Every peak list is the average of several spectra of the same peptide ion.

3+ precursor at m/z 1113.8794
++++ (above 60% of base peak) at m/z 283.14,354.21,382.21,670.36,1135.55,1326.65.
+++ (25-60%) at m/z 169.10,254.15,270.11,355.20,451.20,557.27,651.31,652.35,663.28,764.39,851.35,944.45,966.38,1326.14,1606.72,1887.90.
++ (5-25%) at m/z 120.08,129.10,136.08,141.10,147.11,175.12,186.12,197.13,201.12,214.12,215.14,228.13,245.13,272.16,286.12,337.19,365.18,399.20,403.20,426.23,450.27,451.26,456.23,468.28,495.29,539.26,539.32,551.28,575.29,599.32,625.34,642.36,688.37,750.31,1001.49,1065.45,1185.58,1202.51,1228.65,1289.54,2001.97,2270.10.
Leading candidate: GTLMATLPAN[Deamidated]VPGDIPAIGFISHVDTSPDC[Carbamidomethyl]SGK
Probability correct: 99%
Monoisotopic mass: 3338.6163 Da | Cleavages seen: 16 of 32 | Source protein: Peptidase T (pepT, P29745) | Residues: 56-88
Ions assigned:
ion	m/z
y1	147.11
y4	451.20
y6	663.28
y7	750.31
y8	851.35
y9	966.38
y10	1065.45
y11	1202.51
y12	1289.54
y15	1606.72
y18	1887.90
y18++	944.45
y22++	1135.55
y26++	1326.65
b3	272.16
b4	403.20
b6	575.29
b7	688.37
y1-H2O	129.10
y2-H2O	186.12
b3-H2O	254.15
b5-H2O	456.23
b6-H2O	557.27
b7-H2O	670.36
internal PA-CO	141.10
internal PA	169.10
internal VP	197.13
internal IS	201.12
internal TL	215.14
internal LM	245.13
internal PGD	270.11
internal PGDIPA	551.28
immonium F	120.08

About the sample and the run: Species of origin: Escherichia coli. MS/MS fragmentation: HCD.